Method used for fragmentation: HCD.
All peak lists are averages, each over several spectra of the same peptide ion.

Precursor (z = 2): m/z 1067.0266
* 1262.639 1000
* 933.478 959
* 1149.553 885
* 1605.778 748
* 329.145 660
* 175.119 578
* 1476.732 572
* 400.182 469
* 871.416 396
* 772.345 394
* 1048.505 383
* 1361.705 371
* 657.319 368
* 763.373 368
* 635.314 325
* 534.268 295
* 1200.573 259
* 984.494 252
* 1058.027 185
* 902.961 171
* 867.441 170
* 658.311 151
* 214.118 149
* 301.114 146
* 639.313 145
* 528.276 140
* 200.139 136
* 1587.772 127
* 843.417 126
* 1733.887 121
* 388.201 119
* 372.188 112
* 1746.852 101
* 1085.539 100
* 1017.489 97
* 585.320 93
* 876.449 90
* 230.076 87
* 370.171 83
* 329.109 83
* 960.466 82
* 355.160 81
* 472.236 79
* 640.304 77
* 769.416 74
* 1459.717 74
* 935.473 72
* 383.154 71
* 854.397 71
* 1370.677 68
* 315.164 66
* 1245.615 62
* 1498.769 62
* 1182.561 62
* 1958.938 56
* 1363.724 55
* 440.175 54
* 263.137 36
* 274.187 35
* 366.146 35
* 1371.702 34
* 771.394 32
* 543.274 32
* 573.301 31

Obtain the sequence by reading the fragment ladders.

Precursor record: m/z 1067.0266 | charge 2+ | neutral mass 2132.039 Da.

Reading from the C-terminal end, the y series starts at water plus a proton (19.018):
y1 175.119: +156.101 = R
y ion 534.268: +359.149 = a gap, left open
y ion 635.314: +101.046 = T
y ion 763.373: +128.059 = Q
y ion 876.449: +113.076 = L/I
y ion 933.478: +57.029 = G
y ion 1048.505: +115.027 = D
y ion 1149.553: +101.048 = T
y ion 1262.639: +113.086 = L/I
y ion 1361.705: +99.066 = V
y ion 1476.732: +115.027 = a mass that would fit D
y ion 1605.778: +129.046 = E
y ion 1733.887: +128.109 = K
From the last y ion up to MH+: 399.16 = a gap, left open

b ladder (N-terminus first), start = proton (1.007):
b2 214.118: +213.111 = a gap consistent with G + R, or N + V
b3 329.145: +115.027 = D
b4 400.182: +71.037 = A
b5 528.276: +128.094 = K
b6 657.319: +129.043 = E
b7 772.345: +115.026 = a mass that would fit D
b8 871.416: +99.071 = V
b9 984.494: +113.078 = L/I
b10 1085.539: +101.045 = T
b11 1200.573: +115.034 = D
b13 1370.677: +170.104 = a gap consistent with A + V, or G + L/I
b ion 1746.852: +376.175 = a gap, left open
b ion 1958.938: +212.086 = a gap consistent with D + P
Remainder from the last b ion to MH+ minus water: 156.10 = R

Across the two ladders, b 1746.852 to the complement of y 534.268: 147.07 = F

So far the sequence reads [213.111]DAKE[115.026]VLTDGLQTF[212.086]R, with masses in place of the unread parts. L is written for L/I.

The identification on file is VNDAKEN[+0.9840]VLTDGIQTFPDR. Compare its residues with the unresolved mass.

- VN: calculated 213.111, observed 213.111
- N[+0.9840]: calculated 115.027, observed 115.026
- PD: calculated 212.080, observed 212.086
Calculated mass 2132.039 Da; observed 2132.039 Da.

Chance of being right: 0.99
Assignments: 175.119 is y1, 534.268 is y4, 635.314 is y5, 763.373 is y6, 876.449 is y7, 933.478 is y8, 1048.505 is y9, 1149.553 is y10, 1262.639 is y11, 1361.705 is y12, 1476.732 is y13, 1605.778 is y14, 1733.887 is y15, 867.441 is y15^2+, 902.961 is y16^2+, 960.466 is y17^2+, 1017.489 is y18^2+, 214.118 is b2, 329.145 is b3, 400.182 is b4, 528.276 is b5, 657.319 is b6, 772.345 is b7, 871.416 is b8, 984.494 is b9, 1085.539 is b10, 543.274 is b10^2+, 1200.573 is b11, 1370.677 is b13, 1746.852 is b16, 1958.938 is b18, 370.171 is y3-17, 1245.615 is y11-17, 1459.717 is y13-17, 1587.772 is y14-18, 383.154 is b4-17, 639.313 is b6-18, 854.397 is b8-17, 1182.561 is b11-18, 372.188 is a4, 843.417 is a8, 1058.027 is precursor-18^2+, 200.139 is AK internal, 230.076 is ND internal, 301.114 is NDA internal, 315.164 is DAK internal, 472.236 is KEN[+0.9840]V internal, 658.311 is b6 iso1, 1371.702 is b13 iso1